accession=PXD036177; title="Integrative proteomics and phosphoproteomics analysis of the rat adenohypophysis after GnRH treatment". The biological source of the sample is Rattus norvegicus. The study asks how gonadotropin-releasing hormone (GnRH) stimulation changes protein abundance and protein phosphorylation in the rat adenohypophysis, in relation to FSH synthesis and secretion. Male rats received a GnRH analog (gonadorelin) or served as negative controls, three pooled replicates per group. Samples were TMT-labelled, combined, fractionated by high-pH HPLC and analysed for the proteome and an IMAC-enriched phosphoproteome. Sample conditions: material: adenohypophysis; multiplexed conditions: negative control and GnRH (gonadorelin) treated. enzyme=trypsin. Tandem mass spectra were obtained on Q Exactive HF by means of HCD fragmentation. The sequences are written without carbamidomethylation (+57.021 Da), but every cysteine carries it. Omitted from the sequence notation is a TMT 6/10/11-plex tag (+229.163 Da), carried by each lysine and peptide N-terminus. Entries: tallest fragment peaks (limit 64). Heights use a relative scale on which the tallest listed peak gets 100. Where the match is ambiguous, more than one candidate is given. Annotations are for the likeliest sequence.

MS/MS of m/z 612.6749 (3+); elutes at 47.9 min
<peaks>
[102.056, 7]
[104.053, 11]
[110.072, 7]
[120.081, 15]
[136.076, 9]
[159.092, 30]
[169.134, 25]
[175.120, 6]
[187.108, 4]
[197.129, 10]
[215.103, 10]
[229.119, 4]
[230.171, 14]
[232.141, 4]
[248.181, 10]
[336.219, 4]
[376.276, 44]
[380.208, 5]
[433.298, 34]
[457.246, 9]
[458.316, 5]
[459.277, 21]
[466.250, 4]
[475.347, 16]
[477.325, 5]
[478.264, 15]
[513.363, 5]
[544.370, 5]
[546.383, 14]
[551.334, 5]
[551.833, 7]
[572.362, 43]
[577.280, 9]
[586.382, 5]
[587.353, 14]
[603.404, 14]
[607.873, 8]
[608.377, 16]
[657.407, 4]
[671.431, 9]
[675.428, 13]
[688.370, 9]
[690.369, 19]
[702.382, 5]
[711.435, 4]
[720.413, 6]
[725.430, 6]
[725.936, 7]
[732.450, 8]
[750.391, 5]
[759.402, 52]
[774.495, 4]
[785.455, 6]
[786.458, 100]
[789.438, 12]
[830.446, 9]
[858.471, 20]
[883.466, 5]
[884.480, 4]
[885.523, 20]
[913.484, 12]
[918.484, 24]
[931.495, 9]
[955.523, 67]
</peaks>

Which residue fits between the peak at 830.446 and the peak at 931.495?
With a residue mass of 101.048, threonine (T) matches the gap of 101.049.

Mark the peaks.
| m/z | ion |
|---|---|
| 376.276 | y1+ |
| 433.298 | y2+ |
| 546.383 | y3+ |
| 675.428 | y4+ |
| 774.495 | y5+ |
| 688.370 | b4+ |
| 759.402 | b5+ |
| 830.446 | b6+ |
| 931.495 | b7+ |
| 657.407 | y4-H2O+ |
| 913.484 | b7-H2O+ |
| 102.056 | immonium E |
| 104.053 | immonium M |
| 230.171 | intact tag |

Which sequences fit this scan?
DTELAATMVELGK
Estimated confidence: 0.90

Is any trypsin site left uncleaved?
No missed sites.

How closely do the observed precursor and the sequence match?
By calculation the m/z is 612.6778, which means an error of -4.7 ppm.